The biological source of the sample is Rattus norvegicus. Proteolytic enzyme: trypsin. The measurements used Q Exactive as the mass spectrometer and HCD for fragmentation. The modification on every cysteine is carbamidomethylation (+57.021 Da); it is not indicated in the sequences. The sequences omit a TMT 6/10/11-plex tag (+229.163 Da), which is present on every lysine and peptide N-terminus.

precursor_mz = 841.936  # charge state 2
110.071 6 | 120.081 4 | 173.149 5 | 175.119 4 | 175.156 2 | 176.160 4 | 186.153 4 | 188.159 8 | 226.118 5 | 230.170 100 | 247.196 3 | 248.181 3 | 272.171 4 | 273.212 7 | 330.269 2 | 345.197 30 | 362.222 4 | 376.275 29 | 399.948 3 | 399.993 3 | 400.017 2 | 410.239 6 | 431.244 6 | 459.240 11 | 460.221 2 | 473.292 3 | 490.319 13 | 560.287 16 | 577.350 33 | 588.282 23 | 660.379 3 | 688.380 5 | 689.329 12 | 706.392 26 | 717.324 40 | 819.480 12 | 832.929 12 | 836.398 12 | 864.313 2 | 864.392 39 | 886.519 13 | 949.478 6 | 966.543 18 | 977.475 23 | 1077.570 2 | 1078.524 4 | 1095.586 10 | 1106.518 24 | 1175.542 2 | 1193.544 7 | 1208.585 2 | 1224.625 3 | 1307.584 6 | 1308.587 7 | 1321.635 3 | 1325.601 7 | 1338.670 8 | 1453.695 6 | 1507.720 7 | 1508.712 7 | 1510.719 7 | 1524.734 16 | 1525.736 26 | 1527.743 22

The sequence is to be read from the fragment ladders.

The precursor appears at m/z 841.936 with charge 2+; its neutral mass is 1681.857 Da.

y series, reading in from the C-terminus, initial value water plus a proton (19.018):
y1 376.275: +357.257 = K(+229.16)
y2 490.319: +114.044 = N
y3 577.350: +87.031 = S
y4 706.392: +129.042 = E
y5 819.480: +113.088 = L/I
y6 966.543: +147.063 = F
y7 1095.586: +129.043 = E
y8 1224.625: +129.039 = E
y9 1338.670: +114.045 = N
Between the last y ion and the whole peptide (MH+): 344.19 = D with the terminal +229.16

b-ion ladder, read starting at the N-terminus, from a single proton (1.007):
b1 345.197: +344.190 = D with the terminal +229.16
b2 459.240: +114.043 = N
b3 588.282: +129.042 = E
b4 717.324: +129.042 = E
b5 864.392: +147.068 = F
b6 977.475: +113.083 = L/I
b7 1106.518: +129.043 = E
b8 1193.544: +87.026 = S
b9 1307.584: +114.040 = N
From the end of the b ladder to the whole peptide (MH+, less water): 357.27 = K(+229.16)

Peptide matched to the spectrum: DNEEFIESNK, computed mass 1681.856 Da. The mass differences alone cannot distinguish L from I.

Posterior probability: 99%
Fragment matches: y1 at 376.275; y2 at 490.319; y3 at 577.350; y4 at 706.392; y5 at 819.480; y5^2+ at 410.239; y6 at 966.543; y7 at 1095.586; y8 at 1224.625; y9 at 1338.670; b1 at 345.197; b2 at 459.240; b3 at 588.282; b4 at 717.324; b5 at 864.392; b6 at 977.475; b7 at 1106.518; b8 at 1193.544; b9 at 1307.584; y2-NH3 at 473.292; y4-H2O at 688.380; y7-H2O at 1077.570; y9-NH3 at 1321.635; b8-H2O at 1175.542; a2 at 431.244; a3 at 560.287; a4 at 689.329; a5 at 836.398; a6 at 949.478; a7 at 1078.524; precursor-H2O^2+ at 832.929; imm F at 120.081; cleaved tag at 230.170; b9 13C at 1308.587